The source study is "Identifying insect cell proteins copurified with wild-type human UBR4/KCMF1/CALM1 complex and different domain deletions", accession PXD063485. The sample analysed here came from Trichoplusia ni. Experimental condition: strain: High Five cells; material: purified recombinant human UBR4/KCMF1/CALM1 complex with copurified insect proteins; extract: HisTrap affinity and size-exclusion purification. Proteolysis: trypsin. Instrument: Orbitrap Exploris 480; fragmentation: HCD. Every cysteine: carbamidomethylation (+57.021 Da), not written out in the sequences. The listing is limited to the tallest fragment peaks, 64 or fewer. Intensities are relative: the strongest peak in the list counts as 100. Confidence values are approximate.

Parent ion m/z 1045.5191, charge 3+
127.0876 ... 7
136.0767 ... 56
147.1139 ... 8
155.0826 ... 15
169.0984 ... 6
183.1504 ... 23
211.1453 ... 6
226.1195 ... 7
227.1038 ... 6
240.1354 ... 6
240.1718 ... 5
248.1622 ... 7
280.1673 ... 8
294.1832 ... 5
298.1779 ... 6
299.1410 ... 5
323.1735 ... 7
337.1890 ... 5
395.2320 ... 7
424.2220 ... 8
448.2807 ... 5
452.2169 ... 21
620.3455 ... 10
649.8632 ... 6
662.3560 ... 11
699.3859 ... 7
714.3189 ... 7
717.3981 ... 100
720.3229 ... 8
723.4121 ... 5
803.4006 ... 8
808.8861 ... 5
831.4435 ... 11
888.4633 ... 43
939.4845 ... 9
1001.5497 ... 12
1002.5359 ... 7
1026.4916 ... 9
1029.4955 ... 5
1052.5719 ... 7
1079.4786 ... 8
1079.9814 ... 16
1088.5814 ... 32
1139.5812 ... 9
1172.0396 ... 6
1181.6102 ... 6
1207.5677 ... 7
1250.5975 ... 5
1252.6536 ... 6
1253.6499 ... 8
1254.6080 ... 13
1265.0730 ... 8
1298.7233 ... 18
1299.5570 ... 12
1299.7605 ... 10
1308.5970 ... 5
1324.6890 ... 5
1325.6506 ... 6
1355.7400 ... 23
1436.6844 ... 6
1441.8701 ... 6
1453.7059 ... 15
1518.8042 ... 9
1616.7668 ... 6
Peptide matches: {"GPAPEPLSNYLDAQYYGPISIGNPPQTFK": 0.99}
Mods: none
Monoisotopic mass: 3133.5397 Da
Precursor mass error: -1.3 ppm
Intensity explained: 73%
Bond coverage: 22 of 28
Taxon: Trichoplusia ni
Precursor neutral mass: 3133.535 Da
Peptide ends: one end was not made by the enzyme
Order taken from the database: G1-P2, P6-L7, S8-Y10, P18-I19, P25-Q26
Peaks accounted for:
ion	m/z
a2	127.0876
Imm-Y	136.0767
y1	147.1139
b2	155.0826
PA internal	169.0984
PL-CO internal	183.1504
PL internal	211.1453
b3	226.1195
PE internal	227.1038
PLS-H2O internal	280.1673
y2	294.1832
PLS internal	298.1779
b4	323.1735
y3	395.2320
a5	424.2220
b5	452.2169
y5	620.3455
y12++	649.8632
b7	662.3560
y6-H2O	699.3859
y6	717.3981
y7	831.4435
y8	888.4633
y9	1001.5497
b10	1026.4916
y10	1088.5814
b11	1139.5812
b12	1254.6080
y12	1298.7233
b13	1325.6506
y13	1355.7400
b14-NH3	1436.6844
b14	1453.7059
y14	1518.8042
b15	1616.7668